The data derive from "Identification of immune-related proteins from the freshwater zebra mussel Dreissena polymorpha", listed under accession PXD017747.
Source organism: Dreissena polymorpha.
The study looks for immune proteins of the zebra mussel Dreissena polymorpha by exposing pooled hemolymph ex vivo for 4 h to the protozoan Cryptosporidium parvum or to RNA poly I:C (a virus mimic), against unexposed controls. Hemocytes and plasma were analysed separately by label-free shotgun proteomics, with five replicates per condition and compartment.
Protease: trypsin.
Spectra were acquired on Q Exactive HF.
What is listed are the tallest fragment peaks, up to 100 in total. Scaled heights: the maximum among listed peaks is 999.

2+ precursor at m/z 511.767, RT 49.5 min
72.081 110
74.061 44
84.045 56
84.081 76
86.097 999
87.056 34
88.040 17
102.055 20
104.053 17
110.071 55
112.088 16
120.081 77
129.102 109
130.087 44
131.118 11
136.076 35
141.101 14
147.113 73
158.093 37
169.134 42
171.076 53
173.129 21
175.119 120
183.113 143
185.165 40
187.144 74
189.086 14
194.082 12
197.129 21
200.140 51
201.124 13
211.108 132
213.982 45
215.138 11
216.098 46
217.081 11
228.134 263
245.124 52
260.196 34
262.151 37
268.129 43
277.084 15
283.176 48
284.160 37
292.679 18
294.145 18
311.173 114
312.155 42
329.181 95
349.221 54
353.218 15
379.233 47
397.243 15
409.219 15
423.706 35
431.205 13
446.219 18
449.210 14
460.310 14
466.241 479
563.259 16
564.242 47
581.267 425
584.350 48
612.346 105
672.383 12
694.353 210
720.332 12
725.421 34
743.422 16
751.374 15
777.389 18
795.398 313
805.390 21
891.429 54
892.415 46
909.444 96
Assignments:
  175.119 y1
  262.151 y2
  409.219 y3
  466.241 y4
  581.267 y5
  694.353 y6
  795.398 y7
  909.444 y8
  228.134 b2
  329.181 b3
  158.093 y1-NH3
  245.124 y2-NH3
  449.210 y4-NH3
  563.259 y5-H2O
  564.242 y5-NH3
  777.389 y7-H2O
  891.429 y8-H2O
  892.415 y8-NH3
  446.219 y8-H2O 2+
  211.108 b2-NH3
  311.173 b3-H2O
  312.155 b3-NH3
  200.140 a2
  187.144 int(TL-CO)
  197.129 int(TL-H2O)
  215.138 int(TL)
  216.098 int(NT)
  74.061 immonium T
  86.097 immonium L/I
  87.056 immonium N
  88.040 immonium D
  112.088 immonium R-NH3
  120.081 immonium F
Peptide matches:
* LNTLDGFSR, probability 99%
Mods: none; Calculated monoisotopic mass: 1021.5193 Da; Matched intensity: 71%; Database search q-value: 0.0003